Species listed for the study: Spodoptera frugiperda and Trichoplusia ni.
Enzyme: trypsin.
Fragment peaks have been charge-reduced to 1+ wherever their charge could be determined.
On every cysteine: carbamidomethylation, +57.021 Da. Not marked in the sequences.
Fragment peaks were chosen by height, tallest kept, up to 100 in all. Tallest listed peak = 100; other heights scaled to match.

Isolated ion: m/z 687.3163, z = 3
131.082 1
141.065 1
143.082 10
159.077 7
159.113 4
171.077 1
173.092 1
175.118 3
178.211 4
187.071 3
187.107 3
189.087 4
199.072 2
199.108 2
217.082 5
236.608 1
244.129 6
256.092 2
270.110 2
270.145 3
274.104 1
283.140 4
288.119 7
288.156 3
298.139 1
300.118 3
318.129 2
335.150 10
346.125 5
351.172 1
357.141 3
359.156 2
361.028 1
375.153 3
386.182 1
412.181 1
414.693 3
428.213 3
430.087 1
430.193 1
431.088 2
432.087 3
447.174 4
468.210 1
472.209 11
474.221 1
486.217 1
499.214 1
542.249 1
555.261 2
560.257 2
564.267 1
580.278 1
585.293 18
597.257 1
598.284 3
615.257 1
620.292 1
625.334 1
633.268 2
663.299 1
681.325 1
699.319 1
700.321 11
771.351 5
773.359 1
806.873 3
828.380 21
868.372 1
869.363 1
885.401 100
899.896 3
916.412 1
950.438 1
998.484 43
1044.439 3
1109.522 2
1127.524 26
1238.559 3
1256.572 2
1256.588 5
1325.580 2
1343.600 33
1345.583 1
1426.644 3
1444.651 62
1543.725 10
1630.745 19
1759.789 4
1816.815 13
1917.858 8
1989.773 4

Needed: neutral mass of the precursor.
2058.927 Da, from (m/z − 1.00728) × 3.

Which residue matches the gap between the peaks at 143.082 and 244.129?
The residue mass of threonine (T) is 101.048, which matches the gap of 101.047.

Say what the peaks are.
131.082 [internal TG-CO], 141.065 [internal TG-H2O], 143.082 [b2], 159.077 [internal TG], 159.113 [internal SV-CO], 171.077 [internal TS-H2O], 173.092 [internal AT], 175.118 [y1], 187.071 [internal GE], 187.107 [internal SV], 189.087 [internal TS], 199.072 [internal ES-H2O], 217.082 [internal ES], 236.608 [y3²⁺], 244.129 [b3], 256.092 [internal GES-H2O], 270.110 [internal TGE-H2O], 270.145 [internal SVT-H2O], 274.104 [internal GES], 283.140 [b4-H2O], 288.119 [internal TGE], 288.156 [internal SVT], 300.118 [internal TSE-H2O], 318.129 [internal TSE], 335.150 [y2], 346.125 [internal SEE], 359.156 [internal ATGE], 375.153 [internal TGES], 386.182 [y6²⁺], 412.181 [b5-H2O], 414.693 [y7²⁺], 430.193 [b5], 447.174 [internal TSEE], 472.209 [y3], 499.214 [b6-H2O], 555.261 [y10-H2O²⁺], 564.267 [y10²⁺], 585.293 [y4], 598.284 [b7-H2O], 663.299 [y12-H2O²⁺], 700.321 [y5], 771.351 [y6], 806.873 [y15-H2O²⁺], 828.380 [y7], 868.372 [y8-NH3], 885.401 [y8], 950.438 [y18-H2O²⁺], 998.484 [y9], 1044.439 [b11-H2O], 1109.522 [y10-H2O], 1127.524 [y10], 1238.559 [y11-H2O], 1256.572 [y11], 1325.580 [y12-H2O], 1343.600 [y12], 1426.644 [y13-H2O], 1444.651 [y13], 1543.725 [y14], 1630.745 [y15], 1759.789 [y16], 1816.815 [y17], 1917.858 [y18]

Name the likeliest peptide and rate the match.
  AATGESVTSEELGGADLHCR | very strong